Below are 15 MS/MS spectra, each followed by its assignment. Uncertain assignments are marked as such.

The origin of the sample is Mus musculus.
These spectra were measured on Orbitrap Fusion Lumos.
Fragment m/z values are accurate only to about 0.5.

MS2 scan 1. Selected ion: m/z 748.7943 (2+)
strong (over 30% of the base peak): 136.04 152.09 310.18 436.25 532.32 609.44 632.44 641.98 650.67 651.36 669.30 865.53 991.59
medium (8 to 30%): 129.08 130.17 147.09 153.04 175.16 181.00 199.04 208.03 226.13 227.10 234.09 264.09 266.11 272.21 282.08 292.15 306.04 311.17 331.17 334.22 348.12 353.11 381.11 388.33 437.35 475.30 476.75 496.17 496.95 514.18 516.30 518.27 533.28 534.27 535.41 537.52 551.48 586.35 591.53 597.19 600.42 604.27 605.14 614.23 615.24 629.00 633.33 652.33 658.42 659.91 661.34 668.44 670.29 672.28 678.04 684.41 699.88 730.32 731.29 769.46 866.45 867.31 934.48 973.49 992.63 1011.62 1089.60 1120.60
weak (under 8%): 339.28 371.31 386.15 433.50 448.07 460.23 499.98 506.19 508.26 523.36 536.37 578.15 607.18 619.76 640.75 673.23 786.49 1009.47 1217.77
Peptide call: T[+79.9663]PEGS[+79.9663]PVHGSGPSK
Confidence: 99%
Alternatives: none
Mass error: -0.3 ppm | From protein: Adenomatous polyposis coli protein 2 (Apc2, Q9Z1K7)
Fragment annotation: 129.08 (y1-H2O); 147.09 (y1); 181.00 (b2-H3PO4); 234.09 (y2); 310.18 (b3-H3PO4); 331.17 (y3); 371.31 (y4-NH3); 388.33 (y4); 433.50 (y9++); 448.07 (b4-NH3); 475.30 (y5); 506.19 (b10-H3PO4++); 532.32 (y6); 533.28 (y6 isotope); 604.27 (a5); 609.44 (y13-H3PO4++); 614.23 (b5-H2O); 632.44 (b12++ or b5); 658.42 (y13++); 669.30 (y7); 670.29 (y7 isotope); 699.88 (precursor-H3PO4++); 730.32 (b7-H3PO4); 731.29 (b7-H3PO4 isotope); 865.53 (y9); 866.45 (y9 isotope); 934.48 (y10-H3PO4); 991.59 (y11-H3PO4); 992.63 (y11-H3PO4 isotope); 1089.60 (y11); 1120.60 (y12-H3PO4); 1217.77 (y13-H3PO4)

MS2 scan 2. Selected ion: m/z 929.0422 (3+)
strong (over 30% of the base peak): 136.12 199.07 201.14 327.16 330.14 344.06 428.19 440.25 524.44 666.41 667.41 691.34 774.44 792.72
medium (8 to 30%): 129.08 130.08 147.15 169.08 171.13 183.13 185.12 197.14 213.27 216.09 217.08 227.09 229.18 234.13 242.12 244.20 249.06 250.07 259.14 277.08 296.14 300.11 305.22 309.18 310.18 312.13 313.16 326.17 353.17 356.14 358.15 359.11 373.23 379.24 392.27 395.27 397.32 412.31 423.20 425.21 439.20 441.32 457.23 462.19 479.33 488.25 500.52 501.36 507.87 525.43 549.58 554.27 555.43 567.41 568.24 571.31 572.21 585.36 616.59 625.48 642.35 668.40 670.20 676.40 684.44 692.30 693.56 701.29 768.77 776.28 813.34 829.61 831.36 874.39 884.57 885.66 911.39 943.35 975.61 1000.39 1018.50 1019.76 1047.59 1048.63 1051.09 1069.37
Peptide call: QSQIQVFEDGADT[+79.9663]TS[+79.9663]PETPDSSASK
Confidence: 30%
Alternatives: QSQIQVFEDGADTT[+79.9663]S[+79.9663]PETPDSSASK [25%]; QSQIQVFEDGADTTS[+79.9663]PET[+79.9663]PDSSASK [20%]; QSQIQVFEDGADT[+79.9663]TSPET[+79.9663]PDSSASK [5%]
Too few site-determining ions to place the modification firmly.
From protein: Dynactin subunit 1 (Dctn1, O08788)
Fragment annotation, assuming the first: 129.08 (y1-H2O); 147.15 (y1); 199.07 (b2-NH3); 216.09 (b2); 234.13 (y2); 305.22 (y3); 326.17 (b3-H2O); 327.16 (b3-NH3); 344.06 (b3); 392.27 (y4); 440.25 (b4-NH3); 457.23 (b4); 479.33 (y5); 585.36 (b5); 666.41 (b6-H2O); 684.44 (b6); 691.34 (y7); 692.30 (y7 isotope); 774.44 (y8-H2O); 884.57 (b15++); 1018.50 (y10)

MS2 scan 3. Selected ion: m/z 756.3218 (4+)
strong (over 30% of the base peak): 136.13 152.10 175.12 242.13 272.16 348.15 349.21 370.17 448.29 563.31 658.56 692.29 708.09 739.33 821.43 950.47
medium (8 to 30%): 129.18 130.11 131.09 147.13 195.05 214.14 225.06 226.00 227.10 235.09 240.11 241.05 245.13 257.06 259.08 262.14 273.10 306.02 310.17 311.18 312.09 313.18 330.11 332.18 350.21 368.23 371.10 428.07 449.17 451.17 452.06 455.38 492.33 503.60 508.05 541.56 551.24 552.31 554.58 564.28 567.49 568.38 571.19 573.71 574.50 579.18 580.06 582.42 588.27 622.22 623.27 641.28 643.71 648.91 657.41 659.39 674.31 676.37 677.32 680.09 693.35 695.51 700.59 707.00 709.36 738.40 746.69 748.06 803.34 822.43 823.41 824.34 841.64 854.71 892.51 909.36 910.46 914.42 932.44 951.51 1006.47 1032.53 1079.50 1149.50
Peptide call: IQQQAGTVPHS[+79.9663]QEEDSQEEEEDVSSR
Confidence: 35%
Alternatives: IQQQAGT[+79.9663]VPHSQEEDSQEEEEDVSSR [35%]; IQQQAGTVPHSQEEDS[+79.9663]QEEEEDVSSR [25%]
Too few site-determining ions to place the modification firmly.
From protein: Transmembrane protein 51 (Tmem51, Q99LG1)
Fragment annotation, assuming the first: 175.12 (y1); 214.14 (a2); 242.13 (b2); 245.13 (y2-NH3); 262.14 (y2); 332.18 (y3-NH3); 349.21 (y3); 350.21 (y3 isotope); 370.17 (b3); 448.29 (y4); 449.17 (y4 isotope); 563.31 (y5); 564.28 (y5 isotope); 674.31 (y6-H2O); 692.29 (y6); 693.35 (y6 isotope); 709.36 (b7-H2O); 803.34 (y7-H2O); 821.43 (y7); 822.43 (y7 isotope); 932.44 (y8-H2O); 950.47 (y8); 951.51 (y8 isotope); 1032.53 (a10); 1079.50 (y9)

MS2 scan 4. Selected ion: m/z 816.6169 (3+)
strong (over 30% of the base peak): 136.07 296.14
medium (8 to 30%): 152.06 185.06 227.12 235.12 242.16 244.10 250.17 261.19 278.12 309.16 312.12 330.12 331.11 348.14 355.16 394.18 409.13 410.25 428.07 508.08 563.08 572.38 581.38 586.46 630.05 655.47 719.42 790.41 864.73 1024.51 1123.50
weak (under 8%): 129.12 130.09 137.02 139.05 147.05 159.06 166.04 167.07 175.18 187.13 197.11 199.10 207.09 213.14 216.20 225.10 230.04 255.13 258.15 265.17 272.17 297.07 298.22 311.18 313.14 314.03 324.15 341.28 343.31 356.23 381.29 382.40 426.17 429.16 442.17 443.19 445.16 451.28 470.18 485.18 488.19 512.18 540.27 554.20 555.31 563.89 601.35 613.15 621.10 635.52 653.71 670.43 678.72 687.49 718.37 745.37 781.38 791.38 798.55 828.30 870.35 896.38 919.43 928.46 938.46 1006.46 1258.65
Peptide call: S[+79.9663]PELQEDDPHSFAFGS[+79.9663]DDS[+79.9663]K
Confidence: 90%
Alternatives: S[+79.9663]PELQEDDPHS[+79.9663]FAFGSDDS[+79.9663]K [5%]
Too few site-determining ions to place the modification firmly.
Mass error: +0.3 ppm | From protein: Ubiquitin carboxyl-terminal hydrolase 29 (Usp29, Q9ES63)
Fragment annotation, assuming the first: 129.12 (y1-H2O); 147.05 (y1); 167.07 (b2-H3PO4); 216.20 (y2-H3PO4); 265.17 (b2); 296.14 (b3-H3PO4); 314.03 (y2); 394.18 (b3); 409.13 (b4-H3PO4 or y7-H3PO4++); 613.15 (y5-H3PO4); 718.37 (b13-H3PO4++); 781.38 (b7-H3PO4); 896.38 (b8-H3PO4)

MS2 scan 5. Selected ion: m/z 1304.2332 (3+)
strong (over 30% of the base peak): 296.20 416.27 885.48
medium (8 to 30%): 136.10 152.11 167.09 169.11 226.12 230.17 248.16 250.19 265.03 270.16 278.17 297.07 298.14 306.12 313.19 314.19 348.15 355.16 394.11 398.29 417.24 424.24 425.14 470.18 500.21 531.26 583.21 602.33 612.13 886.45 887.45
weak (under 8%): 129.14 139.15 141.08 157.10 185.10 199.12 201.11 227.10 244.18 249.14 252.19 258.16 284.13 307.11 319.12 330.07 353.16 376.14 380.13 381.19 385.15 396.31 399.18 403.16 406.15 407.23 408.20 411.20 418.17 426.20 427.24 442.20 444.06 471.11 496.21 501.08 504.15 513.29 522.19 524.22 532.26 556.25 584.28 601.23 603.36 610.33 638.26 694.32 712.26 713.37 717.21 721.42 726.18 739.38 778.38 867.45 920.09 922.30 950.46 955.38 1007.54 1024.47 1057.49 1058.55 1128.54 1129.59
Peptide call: no peptide assigned

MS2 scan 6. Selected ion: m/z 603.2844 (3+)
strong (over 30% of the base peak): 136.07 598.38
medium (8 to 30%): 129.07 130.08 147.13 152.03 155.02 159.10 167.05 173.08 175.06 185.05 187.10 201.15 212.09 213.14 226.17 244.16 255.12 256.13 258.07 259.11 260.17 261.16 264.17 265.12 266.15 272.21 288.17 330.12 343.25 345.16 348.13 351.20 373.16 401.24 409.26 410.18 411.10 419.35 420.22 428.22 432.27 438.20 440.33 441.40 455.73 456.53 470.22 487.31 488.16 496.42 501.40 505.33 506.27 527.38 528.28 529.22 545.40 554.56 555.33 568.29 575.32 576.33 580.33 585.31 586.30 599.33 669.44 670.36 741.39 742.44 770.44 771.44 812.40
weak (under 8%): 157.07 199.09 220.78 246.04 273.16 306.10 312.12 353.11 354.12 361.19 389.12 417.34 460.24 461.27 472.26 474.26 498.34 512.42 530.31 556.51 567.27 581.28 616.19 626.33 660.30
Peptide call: SVS[+79.9663]PPGYAAQTAASPAPR
Confidence: 95%
Alternatives: none
Mass error: +0.7 ppm | From protein: Adenylate cyclase type 5 (Adcy5, P84309)
Fragment annotation: 136.07 (imm. Y); 187.10 (b2); 220.78 (y4++); 272.21 (y2); 343.25 (y3); 440.33 (y4); 455.73 (b9++); 527.38 (y5); 528.28 (y5 isotope); 580.33 (y6-H2O); 598.38 (y6); 599.33 (y6 isotope); 669.44 (y7); 741.39 (b8-H3PO4); 742.44 (b8-H3PO4 isotope); 770.44 (y8); 771.44 (y8 isotope)

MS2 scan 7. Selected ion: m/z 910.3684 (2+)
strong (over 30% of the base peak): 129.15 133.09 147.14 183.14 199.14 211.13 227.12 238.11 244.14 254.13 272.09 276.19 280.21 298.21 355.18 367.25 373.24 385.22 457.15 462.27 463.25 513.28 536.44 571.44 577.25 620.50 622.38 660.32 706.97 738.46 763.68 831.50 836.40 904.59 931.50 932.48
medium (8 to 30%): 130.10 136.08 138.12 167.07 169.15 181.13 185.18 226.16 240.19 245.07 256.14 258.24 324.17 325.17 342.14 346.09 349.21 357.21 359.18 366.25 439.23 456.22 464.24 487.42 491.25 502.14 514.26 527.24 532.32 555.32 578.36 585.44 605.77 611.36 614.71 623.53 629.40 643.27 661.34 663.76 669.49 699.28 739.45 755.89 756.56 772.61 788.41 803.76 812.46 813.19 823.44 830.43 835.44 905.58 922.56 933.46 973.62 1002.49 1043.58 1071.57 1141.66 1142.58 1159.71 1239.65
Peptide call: LPSSPAS[+79.9663]PS[+79.9663]PKGT[+79.9663]PEK
Confidence: 80%
Alternatives: LPSS[+79.9663]PASPS[+79.9663]PKGT[+79.9663]PEK [15%]
Too few site-determining ions to place the modification firmly.
From protein: Band 4.1-like protein 1 (Epb41l1, Q9Z2H5)
Fragment annotation, assuming the first: 129.15 (y1-H2O); 147.14 (y1); 183.14 (a2); 211.13 (b2); 258.24 (y2-H2O); 276.19 (y2); 280.21 (b3-H2O); 298.21 (b3); 357.21 (a4); 367.25 (b4-H2O); 373.24 (y3); 385.22 (b4); 456.22 (y4-H3PO4); 513.28 (y5-H3PO4); 611.36 (y5); 622.38 (b7-H3PO4); 738.46 (y7-H3PO4); 836.40 (y7); 1002.49 (y9-H3PO4)

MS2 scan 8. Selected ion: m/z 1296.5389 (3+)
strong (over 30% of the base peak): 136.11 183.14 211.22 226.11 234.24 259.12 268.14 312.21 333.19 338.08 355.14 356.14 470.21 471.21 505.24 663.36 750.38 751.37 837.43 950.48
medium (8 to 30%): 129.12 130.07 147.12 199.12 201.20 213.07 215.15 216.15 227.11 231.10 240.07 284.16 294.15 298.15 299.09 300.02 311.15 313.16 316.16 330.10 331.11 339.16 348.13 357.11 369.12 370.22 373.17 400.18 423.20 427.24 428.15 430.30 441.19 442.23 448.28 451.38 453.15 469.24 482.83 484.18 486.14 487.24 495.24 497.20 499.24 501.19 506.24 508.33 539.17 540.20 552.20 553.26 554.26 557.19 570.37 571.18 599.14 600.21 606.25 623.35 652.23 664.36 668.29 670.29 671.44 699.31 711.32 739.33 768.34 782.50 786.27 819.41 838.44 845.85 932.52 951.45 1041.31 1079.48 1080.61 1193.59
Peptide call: none found

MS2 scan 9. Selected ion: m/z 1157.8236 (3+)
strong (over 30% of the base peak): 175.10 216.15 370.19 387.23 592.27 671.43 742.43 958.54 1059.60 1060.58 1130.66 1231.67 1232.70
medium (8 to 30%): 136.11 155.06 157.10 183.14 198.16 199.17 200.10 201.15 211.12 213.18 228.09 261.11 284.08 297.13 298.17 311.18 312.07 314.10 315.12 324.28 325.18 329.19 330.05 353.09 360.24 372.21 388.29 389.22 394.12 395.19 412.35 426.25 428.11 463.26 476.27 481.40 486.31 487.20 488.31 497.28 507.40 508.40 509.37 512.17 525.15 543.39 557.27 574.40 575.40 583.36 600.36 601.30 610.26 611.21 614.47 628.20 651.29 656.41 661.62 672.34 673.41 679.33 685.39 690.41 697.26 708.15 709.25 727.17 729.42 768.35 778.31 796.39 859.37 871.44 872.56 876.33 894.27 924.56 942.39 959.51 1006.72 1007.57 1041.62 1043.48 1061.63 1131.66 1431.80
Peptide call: S[+79.9663]SDASSESVQTVS[+79.9663]QMEVQSLTATSEAANVPDR
Confidence: 15%
Alternatives: SSDAS[+79.9663]SESVQTVS[+79.9663]QMEVQSLTATSEAANVPDR [10%]; SS[+79.9663]DASSESVQTVS[+79.9663]QMEVQSLTATSEAANVPDR [10%]; S[+79.9663]SDASSESVQT[+79.9663]VSQMEVQSLTATSEAANVPDR [5%]
Too few site-determining ions to place the modification firmly.
Fragment annotation, assuming the first: 157.10 (b2-H3PO4); 175.10 (y1); 370.19 (b3); 387.23 (y3); 388.29 (y3 isotope); 486.31 (y4); 583.36 (y5-NH3); 600.36 (y5); 671.43 (y6); 672.34 (y6 isotope); 742.43 (y7); 871.44 (y8); 872.56 (y8 isotope); 958.54 (y9); 959.51 (y9 isotope); 1059.60 (y10); 1060.58 (y10 isotope); 1130.66 (y11); 1131.66 (y11 isotope); 1231.67 (y12); 1232.70 (y12 isotope); 1431.80 (y14)

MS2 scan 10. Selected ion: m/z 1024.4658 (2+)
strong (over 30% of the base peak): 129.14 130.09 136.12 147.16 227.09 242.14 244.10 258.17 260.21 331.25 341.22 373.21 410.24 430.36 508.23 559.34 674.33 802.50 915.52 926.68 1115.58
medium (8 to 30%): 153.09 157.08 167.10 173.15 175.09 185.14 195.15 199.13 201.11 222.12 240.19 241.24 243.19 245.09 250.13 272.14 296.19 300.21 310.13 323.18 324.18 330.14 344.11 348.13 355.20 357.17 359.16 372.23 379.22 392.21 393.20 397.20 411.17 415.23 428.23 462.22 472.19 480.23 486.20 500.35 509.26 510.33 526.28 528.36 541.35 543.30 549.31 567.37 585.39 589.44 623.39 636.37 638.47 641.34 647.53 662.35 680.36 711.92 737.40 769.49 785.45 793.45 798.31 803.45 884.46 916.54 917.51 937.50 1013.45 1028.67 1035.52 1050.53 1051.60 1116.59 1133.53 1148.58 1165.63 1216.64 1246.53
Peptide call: KETS[+79.9663]PET[+79.9663]SLIQDEVALK
Confidence: 45%
Alternatives: KET[+79.9663]S[+79.9663]PETSLIQDEVALK [35%]; KETS[+79.9663]PETS[+79.9663]LIQDEVALK [15%]
Too few site-determining ions to place the modification firmly.
From protein: Microtubule-associated protein 2 (Map2, P20357)
Fragment annotation, assuming the first: 129.14 (y1-H2O); 147.16 (y1); 240.19 (b2-H2O); 242.14 (y2-H2O); 258.17 (b2); 260.21 (y2); 331.25 (y3 or a3); 341.22 (b3-H2O); 359.16 (b3); 428.23 (b4-H3PO4); 430.36 (y4); 508.23 (b4-H2O); 526.28 (b4); 541.35 (y5-H2O); 559.34 (y5); 623.39 (b5); 674.33 (y6); 785.45 (y7-NH3); 802.50 (y7); 803.45 (y7 isotope); 915.52 (y8); 916.54 (y8 isotope); 1028.67 (y9); 1035.52 (b9-H3PO4); 1115.58 (y10); 1116.59 (y10 isotope); 1133.53 (b9); 1148.58 (b10-H3PO4); 1246.53 (b10)

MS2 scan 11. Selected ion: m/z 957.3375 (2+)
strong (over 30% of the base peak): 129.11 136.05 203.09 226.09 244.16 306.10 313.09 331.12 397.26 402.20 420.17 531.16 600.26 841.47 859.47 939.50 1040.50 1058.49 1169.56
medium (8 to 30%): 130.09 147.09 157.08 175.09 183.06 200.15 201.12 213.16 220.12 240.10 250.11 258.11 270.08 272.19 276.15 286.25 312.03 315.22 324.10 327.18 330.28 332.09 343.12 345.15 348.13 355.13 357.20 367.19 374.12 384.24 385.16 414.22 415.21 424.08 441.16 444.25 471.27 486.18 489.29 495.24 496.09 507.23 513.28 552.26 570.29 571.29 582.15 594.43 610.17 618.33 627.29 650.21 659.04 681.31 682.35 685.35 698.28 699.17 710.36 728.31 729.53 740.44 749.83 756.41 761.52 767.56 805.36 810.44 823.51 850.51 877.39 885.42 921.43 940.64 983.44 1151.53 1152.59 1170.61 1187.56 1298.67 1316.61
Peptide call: unassigned

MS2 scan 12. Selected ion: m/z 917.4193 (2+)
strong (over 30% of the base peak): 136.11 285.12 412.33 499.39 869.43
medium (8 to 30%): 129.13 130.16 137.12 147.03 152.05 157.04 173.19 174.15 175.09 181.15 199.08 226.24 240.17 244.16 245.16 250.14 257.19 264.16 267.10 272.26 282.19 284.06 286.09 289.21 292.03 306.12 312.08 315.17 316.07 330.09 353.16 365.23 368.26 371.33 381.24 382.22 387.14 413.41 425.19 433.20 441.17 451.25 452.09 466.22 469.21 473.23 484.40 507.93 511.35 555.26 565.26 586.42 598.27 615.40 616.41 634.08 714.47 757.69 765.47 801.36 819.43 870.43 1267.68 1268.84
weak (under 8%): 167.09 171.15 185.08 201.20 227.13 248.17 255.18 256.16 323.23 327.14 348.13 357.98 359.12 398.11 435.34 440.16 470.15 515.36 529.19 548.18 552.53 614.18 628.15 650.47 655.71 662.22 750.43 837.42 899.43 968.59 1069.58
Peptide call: SSQPS[+79.9663]PTTVPASDSPPAK
Confidence: 75%
Alternatives: SS[+79.9663]QPSPTTVPASDSPPAK [10%]; S[+79.9663]SQPSPTTVPASDSPPAK [10%]
Too few site-determining ions to place the modification firmly.
From protein: MAP7 domain-containing protein 1 (Map7d1, A2AJI0)
Fragment annotation, assuming the first: 129.13 (y1-H2O); 147.03 (a2 or y1); 157.04 (b2-H2O); 175.09 (b2); 201.20 (y2-NH3); 285.12 (b3-H2O); 315.17 (y3); 412.33 (y4); 413.41 (y4 isotope); 435.34 (y9++); 469.21 (b5-H3PO4); 499.39 (y5); 869.43 (y9); 870.43 (y9 isotope); 968.59 (y10); 1069.58 (y11); 1267.68 (y13); 1268.84 (y13 isotope)

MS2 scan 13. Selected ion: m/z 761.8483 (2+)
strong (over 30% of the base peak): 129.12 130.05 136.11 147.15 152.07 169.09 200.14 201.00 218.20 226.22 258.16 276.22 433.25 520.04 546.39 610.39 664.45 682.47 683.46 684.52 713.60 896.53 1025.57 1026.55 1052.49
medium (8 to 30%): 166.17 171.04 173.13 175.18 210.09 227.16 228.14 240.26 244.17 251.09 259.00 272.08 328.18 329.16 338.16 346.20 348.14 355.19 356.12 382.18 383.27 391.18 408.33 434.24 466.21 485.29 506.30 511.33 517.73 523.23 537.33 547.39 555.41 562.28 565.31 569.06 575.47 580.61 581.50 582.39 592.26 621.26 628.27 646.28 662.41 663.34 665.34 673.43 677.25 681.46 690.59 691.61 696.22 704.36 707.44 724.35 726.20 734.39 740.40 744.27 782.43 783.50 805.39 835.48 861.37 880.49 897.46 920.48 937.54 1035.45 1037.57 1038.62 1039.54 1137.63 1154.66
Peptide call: TS[+79.9663]TQENVHLSQAK
Confidence: 90%
Alternatives: none
Mass error: -0.3 ppm | From protein: Membrane-bound glycerophospholipid O-acyltransferase 2 (Mboat2, Q8R3I2)
Fragment annotation: 129.12 (y1-H2O); 147.15 (y1); 171.04 (b2-H3PO4); 200.14 (y2-H2O); 218.20 (y2); 251.09 (b2-H2O); 272.08 (b3-H3PO4); 346.20 (y3); 433.25 (y4); 434.24 (y4 isotope); 546.39 (y5); 547.39 (y5 isotope); 683.46 (y6); 684.52 (y6 isotope); 782.43 (y7); 896.53 (y8); 897.46 (y8 isotope); 1025.57 (y9); 1026.55 (y9 isotope)

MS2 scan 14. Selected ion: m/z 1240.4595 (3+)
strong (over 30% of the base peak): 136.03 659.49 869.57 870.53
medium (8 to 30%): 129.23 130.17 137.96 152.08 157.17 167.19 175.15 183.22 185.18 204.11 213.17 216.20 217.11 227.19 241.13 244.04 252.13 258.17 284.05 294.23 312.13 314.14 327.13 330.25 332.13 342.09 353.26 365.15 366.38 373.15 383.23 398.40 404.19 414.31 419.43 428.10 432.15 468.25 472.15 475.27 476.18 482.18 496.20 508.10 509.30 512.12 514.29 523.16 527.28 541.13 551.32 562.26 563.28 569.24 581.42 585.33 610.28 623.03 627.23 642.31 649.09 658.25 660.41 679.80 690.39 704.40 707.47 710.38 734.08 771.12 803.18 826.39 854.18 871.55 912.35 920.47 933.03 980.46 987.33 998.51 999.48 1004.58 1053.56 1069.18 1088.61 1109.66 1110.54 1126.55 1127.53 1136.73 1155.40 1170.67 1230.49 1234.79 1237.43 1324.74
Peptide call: not identified

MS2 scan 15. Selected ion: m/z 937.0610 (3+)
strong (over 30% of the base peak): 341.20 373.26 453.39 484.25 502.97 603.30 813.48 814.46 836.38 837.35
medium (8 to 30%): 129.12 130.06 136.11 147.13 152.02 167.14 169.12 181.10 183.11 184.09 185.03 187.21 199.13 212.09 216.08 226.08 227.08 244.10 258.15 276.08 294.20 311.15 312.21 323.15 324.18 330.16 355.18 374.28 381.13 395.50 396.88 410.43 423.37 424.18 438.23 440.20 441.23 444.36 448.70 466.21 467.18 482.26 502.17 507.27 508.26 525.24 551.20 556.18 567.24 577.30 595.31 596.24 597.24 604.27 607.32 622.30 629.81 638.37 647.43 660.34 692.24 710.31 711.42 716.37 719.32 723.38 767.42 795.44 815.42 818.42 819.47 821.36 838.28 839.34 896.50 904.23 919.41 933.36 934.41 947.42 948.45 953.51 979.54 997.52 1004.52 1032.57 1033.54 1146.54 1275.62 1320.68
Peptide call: unknown